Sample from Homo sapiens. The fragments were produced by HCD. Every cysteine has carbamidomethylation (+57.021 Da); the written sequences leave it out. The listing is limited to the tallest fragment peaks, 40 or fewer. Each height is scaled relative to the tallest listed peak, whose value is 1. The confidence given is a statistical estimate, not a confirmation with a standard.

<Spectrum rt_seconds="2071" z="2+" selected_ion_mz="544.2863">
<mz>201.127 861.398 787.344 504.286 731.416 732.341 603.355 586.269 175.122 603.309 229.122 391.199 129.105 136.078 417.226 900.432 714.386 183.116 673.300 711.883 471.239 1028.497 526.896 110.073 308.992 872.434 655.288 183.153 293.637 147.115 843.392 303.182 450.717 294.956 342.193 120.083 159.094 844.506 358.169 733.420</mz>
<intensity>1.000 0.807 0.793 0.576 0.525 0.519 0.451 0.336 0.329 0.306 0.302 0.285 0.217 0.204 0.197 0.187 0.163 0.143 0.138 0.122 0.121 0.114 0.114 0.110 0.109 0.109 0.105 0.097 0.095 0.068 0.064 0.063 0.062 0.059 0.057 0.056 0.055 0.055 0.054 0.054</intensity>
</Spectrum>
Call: [+42.0106]-SNIQVLSER
ID confidence: 0.99
Chemical formula: C45H78N14O17
Monoisotopic mass: 1086.5669 Da
Precursor mass error: -8.2 ppm
Matched intensity: 26%
From protein: Pre-mRNA 3'-end-processing factor FIP1 (FIP1L1, Q6UN15)
Order not fixed by the main ion series: S1-N2, S7-E8
Identified fragments:
y4 504.286
y6 731.416
y5 603.355
y1 175.122
y3 391.199
y6-NH3 714.386
y7 844.506